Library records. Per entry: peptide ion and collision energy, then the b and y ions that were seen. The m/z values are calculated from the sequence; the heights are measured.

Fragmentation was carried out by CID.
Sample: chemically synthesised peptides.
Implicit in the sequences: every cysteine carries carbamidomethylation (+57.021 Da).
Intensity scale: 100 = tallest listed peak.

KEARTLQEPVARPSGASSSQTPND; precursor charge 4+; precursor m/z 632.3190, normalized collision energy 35
m/z: 196.115; height: 1; annotation: b5^3
m/z: 243.145; height: 1; annotation: b4^2
m/z: 248.088; height: 6; annotation: y2
m/z: 258.145; height: 1; annotation: b2
m/z: 293.669; height: 1; annotation: b5^2
m/z: 319.510; height: 1; annotation: b8^3
m/z: 329.182; height: 3; annotation: b3
m/z: 345.140; height: 100; annotation: y3
m/z: 350.211; height: 1; annotation: b6^2
m/z: 384.884; height: 1; annotation: b10^3
m/z: 414.240; height: 1; annotation: b7^2
m/z: 446.188; height: 20; annotation: y4
m/z: 460.597; height: 1; annotation: b12^3
m/z: 478.762; height: 4; annotation: b8^2
m/z: 485.283; height: 1; annotation: b4
m/z: 521.958; height: 1; annotation: b14^3
m/z: 527.288; height: 1; annotation: b9^2
m/z: 564.644; height: 4; annotation: b16^3
m/z: 574.247; height: 2; annotation: y5
m/z: 576.822; height: 1; annotation: b10^2
m/z: 586.331; height: 1; annotation: b5
m/z: 593.655; height: 2; annotation: b17^3
m/z: 612.341; height: 1; annotation: b11^2
m/z: 622.666; height: 2; annotation: b18^3
m/z: 651.676; height: 6; annotation: b19^3
m/z: 652.297; height: 7; annotation: y13^2
m/z: 661.279; height: 1; annotation: y6
m/z: 690.391; height: 1; annotation: b12^2
m/z: 694.363; height: 76; annotation: b20^3
m/z: 699.415; height: 1; annotation: b6
m/z: 737.350; height: 1; annotation: y15^2
m/z: 738.918; height: 1; annotation: b13^2
m/z: 748.311; height: 5; annotation: y7
m/z: 757.044; height: 1; annotation: y22^3
m/z: 760.396; height: 7; annotation: b22^3
m/z: 782.434; height: 1; annotation: b14^2
m/z: 785.876; height: 1; annotation: y16^2
m/z: 798.410; height: 9; annotation: b23^3
m/z: 827.473; height: 1; annotation: b7
m/z: 835.343; height: 1; annotation: y8
m/z: 846.463; height: 1; annotation: b16^2
m/z: 889.979; height: 1; annotation: b17^2
m/z: 906.380; height: 1; annotation: y9
m/z: 914.427; height: 1; annotation: y18^2
m/z: 933.495; height: 1; annotation: b18^2
m/z: 956.516; height: 1; annotation: b8
m/z: 963.401; height: 1; annotation: y10
m/z: 977.011; height: 2; annotation: b19^2
m/z: 1021.493; height: 1; annotation: y20^2
m/z: 1041.040; height: 5; annotation: b20^2
m/z: 1053.569; height: 1; annotation: b9
m/z: 1091.564; height: 1; annotation: b21^2
m/z: 1099.543; height: 1; annotation: y21^2
m/z: 1135.062; height: 1; annotation: y22^2
m/z: 1147.486; height: 1; annotation: y12
m/z: 1199.583; height: 1; annotation: y23^2

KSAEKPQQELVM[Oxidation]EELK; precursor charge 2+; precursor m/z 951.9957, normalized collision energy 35
m/z: 287.171; height: 1; annotation: b3
m/z: 389.239; height: 4; annotation: y3
m/z: 416.214; height: 14; annotation: b4
m/z: 449.243; height: 2; annotation: b8^2
m/z: 513.764; height: 1; annotation: b9^2
m/z: 518.282; height: 8; annotation: y4
m/z: 544.309; height: 52; annotation: b5
m/z: 570.306; height: 1; annotation: b10^2
m/z: 619.841; height: 5; annotation: b11^2
m/z: 641.362; height: 2; annotation: b6
m/z: 665.317; height: 9; annotation: y5
m/z: 680.345; height: 4; annotation: y11^2
m/z: 693.358; height: 5; annotation: b12^2
m/z: 744.392; height: 8; annotation: y12^2
m/z: 764.386; height: 11; annotation: y6
m/z: 769.420; height: 13; annotation: b7
m/z: 822.401; height: 31; annotation: b14^2
m/z: 844.432; height: 21; annotation: y14^2
m/z: 877.470; height: 40; annotation: y7
m/z: 878.943; height: 43; annotation: b15^2
m/z: 897.479; height: 18; annotation: b8
m/z: 1006.513; height: 7; annotation: y8
m/z: 1026.521; height: 7; annotation: b9
m/z: 1134.571; height: 11; annotation: y9
m/z: 1139.605; height: 10; annotation: b10
m/z: 1238.674; height: 23; annotation: b11
m/z: 1262.630; height: 5; annotation: y10
m/z: 1359.682; height: 100; annotation: y11
m/z: 1385.709; height: 6; annotation: b12
m/z: 1487.777; height: 12; annotation: y12
m/z: 1514.752; height: 9; annotation: b13
m/z: 1616.820; height: 3; annotation: y13
m/z: 1643.795; height: 5; annotation: b14
m/z: 1756.879; height: 3; annotation: b15

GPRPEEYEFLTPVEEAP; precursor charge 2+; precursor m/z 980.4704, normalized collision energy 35
m/z: 311.183; height: 1; annotation: b3
m/z: 316.150; height: 1; annotation: y3
m/z: 408.235; height: 1; annotation: b4
m/z: 445.193; height: 1; annotation: y4
m/z: 537.278; height: 2; annotation: b5
m/z: 544.261; height: 49; annotation: y5
m/z: 641.314; height: 27; annotation: y6
m/z: 660.317; height: 1; annotation: b11^2
m/z: 666.321; height: 4; annotation: b6
m/z: 708.843; height: 8; annotation: b12^2
m/z: 742.362; height: 14; annotation: y7
m/z: 758.378; height: 2; annotation: b13^2
m/z: 822.899; height: 9; annotation: b14^2
m/z: 829.384; height: 5; annotation: b7
m/z: 887.420; height: 13; annotation: b15^2
m/z: 903.433; height: 7; annotation: y15^2
m/z: 922.939; height: 100; annotation: b16^2
m/z: 951.960; height: 24; annotation: y16^2
m/z: 958.427; height: 37; annotation: b8
m/z: 1002.514; height: 1; annotation: y9
m/z: 1105.495; height: 5; annotation: b9
m/z: 1218.579; height: 23; annotation: b10
m/z: 1294.620; height: 1; annotation: y11
m/z: 1319.627; height: 48; annotation: b11
m/z: 1416.679; height: 62; annotation: b12
m/z: 1423.663; height: 1; annotation: y12
m/z: 1515.748; height: 4; annotation: b13
m/z: 1552.705; height: 4; annotation: y13
m/z: 1644.790; height: 2; annotation: b14
m/z: 1649.758; height: 1; annotation: y14
m/z: 1773.833; height: 1; annotation: b15

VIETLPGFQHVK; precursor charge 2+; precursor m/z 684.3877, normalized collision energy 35
m/z: 213.160; height: 3; annotation: b2
m/z: 246.181; height: 1; annotation: y2
m/z: 342.202; height: 2; annotation: b3
m/z: 358.198; height: 1; annotation: y6^2
m/z: 383.240; height: 1; annotation: y3
m/z: 406.724; height: 4; annotation: y7^2
m/z: 443.250; height: 8; annotation: b4
m/z: 463.266; height: 1; annotation: y8^2
m/z: 511.299; height: 4; annotation: y4
m/z: 513.790; height: 1; annotation: y9^2
m/z: 556.334; height: 11; annotation: b5
m/z: 578.311; height: 9; annotation: y10^2
m/z: 611.335; height: 1; annotation: b11^2
m/z: 634.854; height: 1; annotation: y11^2
m/z: 653.387; height: 3; annotation: b6
m/z: 658.367; height: 3; annotation: y5
m/z: 710.408; height: 1; annotation: b7
m/z: 715.389; height: 3; annotation: y6
m/z: 812.441; height: 100; annotation: y7
m/z: 857.477; height: 1; annotation: b8
m/z: 925.525; height: 6; annotation: y8
m/z: 985.535; height: 1; annotation: b9
m/z: 1026.573; height: 6; annotation: y9
m/z: 1122.594; height: 1; annotation: b10
m/z: 1155.616; height: 6; annotation: y10
m/z: 1221.663; height: 2; annotation: b11
m/z: 1268.700; height: 1; annotation: y11

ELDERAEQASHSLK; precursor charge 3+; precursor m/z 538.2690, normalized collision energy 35
m/z: 147.113; height: 1; annotation: y1
m/z: 174.118; height: 1; annotation: y3^2
m/z: 242.648; height: 2; annotation: y4^2
m/z: 243.134; height: 4; annotation: b2
m/z: 260.197; height: 4; annotation: y2
m/z: 286.164; height: 6; annotation: y5^2
m/z: 321.682; height: 7; annotation: y6^2
m/z: 322.156; height: 7; annotation: b5^2
m/z: 347.229; height: 10; annotation: y3
m/z: 358.161; height: 2; annotation: b3
m/z: 385.711; height: 16; annotation: y7^2
m/z: 422.196; height: 4; annotation: b7^2
m/z: 450.233; height: 4; annotation: y8^2
m/z: 484.288; height: 13; annotation: y4
m/z: 485.751; height: 9; annotation: y9^2
m/z: 486.225; height: 8; annotation: b8^2
m/z: 487.203; height: 3; annotation: b4
m/z: 563.802; height: 20; annotation: y10^2
m/z: 565.260; height: 3; annotation: b10^2
m/z: 571.320; height: 39; annotation: y5
m/z: 628.323; height: 35; annotation: y11^2
m/z: 633.789; height: 10; annotation: b11^2
m/z: 642.357; height: 47; annotation: y6
m/z: 643.305; height: 15; annotation: b5
m/z: 677.305; height: 12; annotation: b12^2
m/z: 685.837; height: 100; annotation: y12^2
m/z: 714.342; height: 1; annotation: b6
m/z: 733.847; height: 22; annotation: b13^2
m/z: 770.416; height: 23; annotation: y7
m/z: 843.384; height: 4; annotation: b7
m/z: 899.458; height: 2; annotation: y8
m/z: 970.495; height: 1; annotation: y9
m/z: 971.443; height: 1; annotation: b8
m/z: 1042.480; height: 1; annotation: b9
m/z: 1129.512; height: 1; annotation: b10

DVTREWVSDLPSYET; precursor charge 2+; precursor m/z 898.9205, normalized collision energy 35
m/z: 316.150; height: 1; annotation: b3
m/z: 412.171; height: 2; annotation: y3
m/z: 472.251; height: 1; annotation: b4
m/z: 487.241; height: 1; annotation: b8^2
m/z: 499.203; height: 1; annotation: y4
m/z: 596.256; height: 66; annotation: y5
m/z: 601.294; height: 4; annotation: b5
m/z: 601.296; height: 4; annotation: b10^2
m/z: 649.822; height: 1; annotation: b11^2
m/z: 693.338; height: 1; annotation: b12^2
m/z: 709.340; height: 13; annotation: y6
m/z: 741.349; height: 1; annotation: y12^2
m/z: 774.870; height: 6; annotation: b13^2
m/z: 787.373; height: 11; annotation: b6
m/z: 791.873; height: 9; annotation: y13^2
m/z: 824.367; height: 3; annotation: y7
m/z: 839.391; height: 32; annotation: b14^2
m/z: 841.407; height: 1; annotation: y14^2
m/z: 886.442; height: 34; annotation: b7
m/z: 911.399; height: 9; annotation: y8
m/z: 973.474; height: 6; annotation: b8
m/z: 1010.468; height: 8; annotation: y9
m/z: 1088.501; height: 13; annotation: b9
m/z: 1196.547; height: 3; annotation: y10
m/z: 1201.585; height: 100; annotation: b10
m/z: 1298.638; height: 1; annotation: b11
m/z: 1325.590; height: 1; annotation: y11
m/z: 1385.670; height: 4; annotation: b12
m/z: 1481.691; height: 1; annotation: y12
m/z: 1548.733; height: 6; annotation: b13
m/z: 1582.738; height: 1; annotation: y13
m/z: 1677.776; height: 1; annotation: b14

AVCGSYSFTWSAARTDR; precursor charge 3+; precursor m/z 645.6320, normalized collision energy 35
m/z: 274.151; height: 1; annotation: y4^2
m/z: 290.146; height: 1; annotation: y2
m/z: 331.143; height: 7; annotation: b3
m/z: 345.188; height: 1; annotation: y6^2
m/z: 388.165; height: 1; annotation: b4
m/z: 391.194; height: 1; annotation: y3
m/z: 475.197; height: 2; annotation: b5
m/z: 481.744; height: 1; annotation: y8^2
m/z: 532.268; height: 2; annotation: y9^2
m/z: 605.802; height: 3; annotation: y10^2
m/z: 618.332; height: 2; annotation: y5
m/z: 638.260; height: 1; annotation: b6
m/z: 689.369; height: 1; annotation: y6
m/z: 725.292; height: 1; annotation: b7
m/z: 730.849; height: 10; annotation: y12^2
m/z: 772.851; height: 1; annotation: b14^2
m/z: 774.365; height: 9; annotation: y13^2
m/z: 776.401; height: 1; annotation: y7
m/z: 802.876; height: 61; annotation: y14^2
m/z: 872.361; height: 1; annotation: b8
m/z: 880.888; height: 1; annotation: b16^2
m/z: 882.892; height: 100; annotation: y15^2
m/z: 932.426; height: 1; annotation: y16^2
m/z: 962.480; height: 1; annotation: y8
m/z: 973.408; height: 1; annotation: b9
m/z: 1063.528; height: 1; annotation: y9
m/z: 1210.596; height: 1; annotation: y10
m/z: 1246.520; height: 1; annotation: b11
m/z: 1388.594; height: 1; annotation: b13

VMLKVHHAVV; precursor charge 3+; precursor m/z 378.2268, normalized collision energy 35
m/z: 118.086; height: 7; annotation: y1
m/z: 213.129; height: 1; annotation: y4^2
m/z: 217.155; height: 2; annotation: y2
m/z: 231.116; height: 9; annotation: b2
m/z: 286.185; height: 1; annotation: b5^2
m/z: 288.192; height: 1; annotation: y3
m/z: 331.193; height: 1; annotation: y6^2
m/z: 344.200; height: 1; annotation: b3
m/z: 354.715; height: 1; annotation: b6^2
m/z: 395.240; height: 2; annotation: y7^2
m/z: 423.244; height: 2; annotation: b7^2
m/z: 425.251; height: 1; annotation: y4
m/z: 451.782; height: 67; annotation: y8^2
m/z: 458.763; height: 24; annotation: b8^2
m/z: 472.295; height: 1; annotation: b4
m/z: 508.297; height: 100; annotation: b9^2
m/z: 517.302; height: 30; annotation: y9^2
m/z: 562.310; height: 1; annotation: y5
m/z: 571.364; height: 1; annotation: b5
m/z: 661.378; height: 1; annotation: y6
m/z: 708.423; height: 1; annotation: b6
m/z: 789.473; height: 1; annotation: y7
m/z: 845.481; height: 1; annotation: b7
m/z: 916.519; height: 1; annotation: b8

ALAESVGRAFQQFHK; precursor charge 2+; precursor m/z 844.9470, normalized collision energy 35
m/z: 256.166; height: 1; annotation: b3
m/z: 284.172; height: 6; annotation: y2
m/z: 385.208; height: 3; annotation: b4
m/z: 392.719; height: 1; annotation: b8^2
m/z: 428.238; height: 1; annotation: b9^2
m/z: 431.240; height: 10; annotation: y3
m/z: 453.235; height: 1; annotation: y7^2
m/z: 472.240; height: 2; annotation: b5
m/z: 531.286; height: 2; annotation: y8^2
m/z: 559.299; height: 7; annotation: y4
m/z: 559.796; height: 7; annotation: y9^2
m/z: 565.801; height: 6; annotation: b11^2
m/z: 571.309; height: 5; annotation: b6
m/z: 609.331; height: 7; annotation: y10^2
m/z: 628.330; height: 2; annotation: b7
m/z: 629.831; height: 16; annotation: b12^2
m/z: 652.847; height: 17; annotation: y11^2
m/z: 687.357; height: 7; annotation: y5
m/z: 703.365; height: 7; annotation: b13^2
m/z: 717.368; height: 9; annotation: y12^2
m/z: 752.886; height: 16; annotation: y13^2
m/z: 771.894; height: 75; annotation: b14^2
m/z: 784.431; height: 15; annotation: b8
m/z: 809.428; height: 9; annotation: y14^2
m/z: 834.426; height: 5; annotation: y6
m/z: 855.468; height: 10; annotation: b9
m/z: 905.463; height: 8; annotation: y7
m/z: 1002.537; height: 30; annotation: b10
m/z: 1061.564; height: 4; annotation: y8
m/z: 1118.585; height: 15; annotation: y9
m/z: 1130.595; height: 35; annotation: b11
m/z: 1217.654; height: 3; annotation: y10
m/z: 1258.654; height: 43; annotation: b12
m/z: 1304.686; height: 5; annotation: y11
m/z: 1405.722; height: 100; annotation: b13
m/z: 1433.728; height: 2; annotation: y12
m/z: 1504.766; height: 1; annotation: y13
m/z: 1542.781; height: 7; annotation: b14

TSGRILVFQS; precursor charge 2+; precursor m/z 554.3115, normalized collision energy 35
m/z: 189.087; height: 1; annotation: b2
m/z: 234.108; height: 10; annotation: y2
m/z: 246.108; height: 1; annotation: b3
m/z: 258.150; height: 1; annotation: b5^2
m/z: 364.227; height: 9; annotation: b7^2
m/z: 381.177; height: 42; annotation: y3
m/z: 402.210; height: 3; annotation: b4
m/z: 431.761; height: 1; annotation: y7^2
m/z: 437.761; height: 10; annotation: b8^2
m/z: 460.272; height: 1; annotation: y8^2
m/z: 480.245; height: 17; annotation: y4
m/z: 501.790; height: 69; annotation: b9^2
m/z: 503.788; height: 1; annotation: y9^2
m/z: 515.294; height: 6; annotation: b5
m/z: 593.329; height: 3; annotation: y5
m/z: 628.378; height: 36; annotation: b6
m/z: 706.413; height: 2; annotation: y6
m/z: 727.446; height: 100; annotation: b7
m/z: 862.515; height: 1; annotation: y7
m/z: 874.515; height: 30; annotation: b8
m/z: 919.536; height: 3; annotation: y8
m/z: 1002.573; height: 1; annotation: b9
m/z: 1006.568; height: 1; annotation: y9

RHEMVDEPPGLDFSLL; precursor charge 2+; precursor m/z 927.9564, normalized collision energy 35
m/z: 294.167; height: 2; annotation: b2
m/z: 332.218; height: 2; annotation: y3
m/z: 423.210; height: 2; annotation: b3
m/z: 479.286; height: 3; annotation: y4
m/z: 546.251; height: 2; annotation: b9^2
m/z: 554.250; height: 7; annotation: b4
m/z: 574.761; height: 2; annotation: b10^2
m/z: 594.313; height: 2; annotation: y5
m/z: 631.303; height: 5; annotation: b11^2
m/z: 653.319; height: 11; annotation: b5
m/z: 688.817; height: 14; annotation: b12^2
m/z: 707.397; height: 1; annotation: y6
m/z: 762.351; height: 28; annotation: b13^2
m/z: 764.419; height: 3; annotation: y7
m/z: 768.346; height: 39; annotation: b6
m/z: 805.867; height: 42; annotation: b14^2
m/z: 861.472; height: 15; annotation: y8
m/z: 862.409; height: 66; annotation: b15^2
m/z: 897.388; height: 100; annotation: b7
m/z: 958.524; height: 86; annotation: y9
m/z: 994.441; height: 12; annotation: b8
m/z: 1087.567; height: 11; annotation: y10
m/z: 1091.494; height: 2; annotation: b9
m/z: 1148.515; height: 4; annotation: b10
m/z: 1202.594; height: 4; annotation: y11
m/z: 1261.599; height: 16; annotation: b11
m/z: 1301.662; height: 2; annotation: y12
m/z: 1376.626; height: 12; annotation: b12
m/z: 1432.703; height: 5; annotation: y13
m/z: 1523.695; height: 3; annotation: b13
m/z: 1561.745; height: 2; annotation: y14
m/z: 1610.727; height: 2; annotation: b14

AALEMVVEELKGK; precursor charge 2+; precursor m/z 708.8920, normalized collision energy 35
m/z: 204.134; height: 6; annotation: y2
m/z: 256.166; height: 9; annotation: b3
m/z: 332.229; height: 12; annotation: y3
m/z: 352.203; height: 1; annotation: y6^2
m/z: 385.208; height: 15; annotation: b4
m/z: 401.737; height: 2; annotation: y7^2
m/z: 445.313; height: 22; annotation: y4
m/z: 451.271; height: 1; annotation: y8^2
m/z: 516.249; height: 21; annotation: b5
m/z: 516.792; height: 11; annotation: y9^2
m/z: 574.356; height: 31; annotation: y5
m/z: 581.313; height: 10; annotation: y10^2
m/z: 615.317; height: 28; annotation: b6
m/z: 635.839; height: 4; annotation: b12^2
m/z: 637.855; height: 57; annotation: y11^2
m/z: 673.373; height: 14; annotation: y12^2
m/z: 703.398; height: 9; annotation: y6
m/z: 714.385; height: 6; annotation: b7
m/z: 802.467; height: 100; annotation: y7
m/z: 843.428; height: 13; annotation: b8
m/z: 901.535; height: 65; annotation: y8
m/z: 972.471; height: 22; annotation: b9
m/z: 1032.576; height: 70; annotation: y9
m/z: 1085.555; height: 15; annotation: b10
m/z: 1161.618; height: 28; annotation: y10
m/z: 1213.650; height: 10; annotation: b11
m/z: 1270.671; height: 9; annotation: b12
m/z: 1274.702; height: 5; annotation: y11
m/z: 1345.740; height: 1; annotation: y12